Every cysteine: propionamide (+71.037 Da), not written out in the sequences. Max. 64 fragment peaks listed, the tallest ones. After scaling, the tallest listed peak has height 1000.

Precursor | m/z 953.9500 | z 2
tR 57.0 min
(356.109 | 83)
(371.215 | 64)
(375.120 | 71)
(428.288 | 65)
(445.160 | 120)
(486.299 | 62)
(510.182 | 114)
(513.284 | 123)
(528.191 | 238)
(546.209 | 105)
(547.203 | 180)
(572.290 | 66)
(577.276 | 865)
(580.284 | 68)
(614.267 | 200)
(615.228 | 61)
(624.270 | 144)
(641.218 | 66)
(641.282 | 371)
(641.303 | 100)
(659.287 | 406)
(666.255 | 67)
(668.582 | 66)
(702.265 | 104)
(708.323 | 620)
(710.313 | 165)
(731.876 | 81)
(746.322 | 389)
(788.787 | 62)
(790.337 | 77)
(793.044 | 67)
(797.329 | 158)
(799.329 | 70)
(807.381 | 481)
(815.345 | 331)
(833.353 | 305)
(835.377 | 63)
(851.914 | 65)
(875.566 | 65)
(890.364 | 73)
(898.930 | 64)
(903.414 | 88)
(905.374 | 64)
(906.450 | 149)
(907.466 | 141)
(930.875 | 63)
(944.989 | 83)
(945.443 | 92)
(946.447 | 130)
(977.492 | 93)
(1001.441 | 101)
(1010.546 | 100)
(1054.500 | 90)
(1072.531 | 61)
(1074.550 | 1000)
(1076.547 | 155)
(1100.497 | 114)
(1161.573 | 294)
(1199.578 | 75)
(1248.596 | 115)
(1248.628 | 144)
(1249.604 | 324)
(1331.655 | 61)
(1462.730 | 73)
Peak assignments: 356.11 b3-18, 445.16 b4, 528.19 b5-18, 546.21 b5, 572.29 y11-18^2, 577.28 y5, 641.28 b6-18, 659.29 b6, 708.32 y6, 731.88 y14^2, 746.32 b7, 807.38 y7, 815.35 b8-18, 833.35 b8, 906.45 y8, 945.44 precursor-17^2, 977.49 y9, 1001.44 b10, 1010.55 y10-64, 1074.55 y10, 1100.50 b11, 1161.57 y11, 1199.58 b12, 1248.60 y12, 1462.73 y14
ID: EEDATLSSPAVVMPTM(ox)GR
Posterior probability: 0.99
PTMs: oxidation on M16
Molecular formula: C78H131N21O30S2
Calculated mass: 1905.8812 Da
Precursor mass error: +2.2 ppm
Explained intensity: 63%
Backbone bonds with an ion: 10 of 17
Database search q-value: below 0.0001
From protein: Methylmalonate-semialdehyde/malonate-semialdehyde dehydrogenase [acylating], mitochondrial (ALDH6A1, Q02252)
Stretches of unproven order: E1-A4, P14-R18

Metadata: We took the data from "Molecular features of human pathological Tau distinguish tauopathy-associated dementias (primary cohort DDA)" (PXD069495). The analysed material came from Homo sapiens. Conditions of this sample: material: cerebral cortex; clinical group: Alzheimer disease; extract: sarkosyl-insoluble fraction. The digestion used trypsin. Analysis was carried out on timsTOF Pro.